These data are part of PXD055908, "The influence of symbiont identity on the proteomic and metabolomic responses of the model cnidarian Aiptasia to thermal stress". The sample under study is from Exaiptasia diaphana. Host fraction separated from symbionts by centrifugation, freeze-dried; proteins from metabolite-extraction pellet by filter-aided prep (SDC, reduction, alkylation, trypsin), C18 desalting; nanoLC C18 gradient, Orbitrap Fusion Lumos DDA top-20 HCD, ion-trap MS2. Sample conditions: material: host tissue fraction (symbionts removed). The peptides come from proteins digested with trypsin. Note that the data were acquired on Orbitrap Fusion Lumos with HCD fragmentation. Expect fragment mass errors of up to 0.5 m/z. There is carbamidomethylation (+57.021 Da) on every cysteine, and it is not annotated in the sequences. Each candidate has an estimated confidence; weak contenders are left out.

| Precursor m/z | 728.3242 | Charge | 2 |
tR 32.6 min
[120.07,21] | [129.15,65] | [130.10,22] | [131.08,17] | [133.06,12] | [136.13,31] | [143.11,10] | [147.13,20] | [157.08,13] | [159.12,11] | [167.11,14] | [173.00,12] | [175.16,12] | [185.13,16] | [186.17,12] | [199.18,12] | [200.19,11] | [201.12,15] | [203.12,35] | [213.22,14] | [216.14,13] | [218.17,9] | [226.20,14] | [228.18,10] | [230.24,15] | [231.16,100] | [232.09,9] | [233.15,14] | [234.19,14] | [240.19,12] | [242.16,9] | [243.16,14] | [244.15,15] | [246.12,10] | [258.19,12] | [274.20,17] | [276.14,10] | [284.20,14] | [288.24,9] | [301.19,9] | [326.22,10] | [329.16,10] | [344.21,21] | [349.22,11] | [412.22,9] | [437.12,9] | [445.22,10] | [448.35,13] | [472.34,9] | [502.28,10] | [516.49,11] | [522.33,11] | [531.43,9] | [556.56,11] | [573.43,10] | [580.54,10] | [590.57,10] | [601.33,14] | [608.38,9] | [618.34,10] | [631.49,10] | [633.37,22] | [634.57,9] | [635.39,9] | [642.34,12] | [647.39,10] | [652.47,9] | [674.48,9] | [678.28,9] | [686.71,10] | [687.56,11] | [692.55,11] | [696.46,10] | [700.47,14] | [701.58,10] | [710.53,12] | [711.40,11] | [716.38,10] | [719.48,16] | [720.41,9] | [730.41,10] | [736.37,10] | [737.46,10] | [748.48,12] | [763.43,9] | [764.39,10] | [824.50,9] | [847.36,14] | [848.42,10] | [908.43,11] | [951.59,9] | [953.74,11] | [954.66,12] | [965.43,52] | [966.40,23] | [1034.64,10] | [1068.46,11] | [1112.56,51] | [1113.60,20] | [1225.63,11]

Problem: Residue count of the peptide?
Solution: Number of residues: 13.

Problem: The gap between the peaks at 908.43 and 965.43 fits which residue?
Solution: The gap amounts to 57.00; the matching residue is glycine (G) at residue mass 57.02.

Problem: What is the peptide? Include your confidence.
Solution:
1. TEIFGCDGQVDSK | 0.99

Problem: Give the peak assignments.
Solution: imm(F) 120.07, y1-H2O 129.15, y1 147.13, a2 203.12, b2-H2O 213.22, y2-H2O 216.14, b2 231.16, y2 234.19, b3-H2O 326.22, b3 344.21, y3 349.22, y4 448.35, y6 633.37, precursor-H2O++ 719.48, y7-H2O 730.41, y7 748.48, y8 908.43, y9 965.43, y9 isotope 966.40, y10 1112.56, y10 isotope 1113.60, y11 1225.63

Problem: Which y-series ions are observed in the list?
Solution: y1, y2, y3, y4, y6, y7, y8, y9, y10 and y11.

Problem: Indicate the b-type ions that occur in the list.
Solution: b2 and b3.

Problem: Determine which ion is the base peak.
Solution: m/z 231.16 is due to b2, that is, the first 2 residues (TE), charge 1+.